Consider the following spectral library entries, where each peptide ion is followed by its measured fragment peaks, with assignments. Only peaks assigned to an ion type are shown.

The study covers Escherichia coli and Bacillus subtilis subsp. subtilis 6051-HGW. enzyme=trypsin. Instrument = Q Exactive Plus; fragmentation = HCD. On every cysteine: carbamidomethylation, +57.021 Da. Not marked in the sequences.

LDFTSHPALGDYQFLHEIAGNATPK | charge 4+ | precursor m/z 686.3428
201.1229:53 [a2]
226.1537:10 [y2-H2O]
229.1178:91 [b2]
244.1658:100 [y2]
279.0980:8 [internal DY]
326.1442:7 [internal TSH]
364.1503:38 [internal DFT]
477.2355:10 [b4]
519.2751:16 [y10^2]
658.3477:17 [y7]
681.3477:13 [y19^3]
771.4405:13 [y8]
789.7253:11 [y22^3]
794.9100:19 [y14^2]
838.7535:53 [y23^3]
877.0912:35 [y24^3]
900.4745:38 [y9]
1021.5180:92 [y19^2]
1037.5342:48 [y10]
1150.6179:12 [y11]
1175.5725:10 [y22-NH3^2]
Estimated probability: 0.99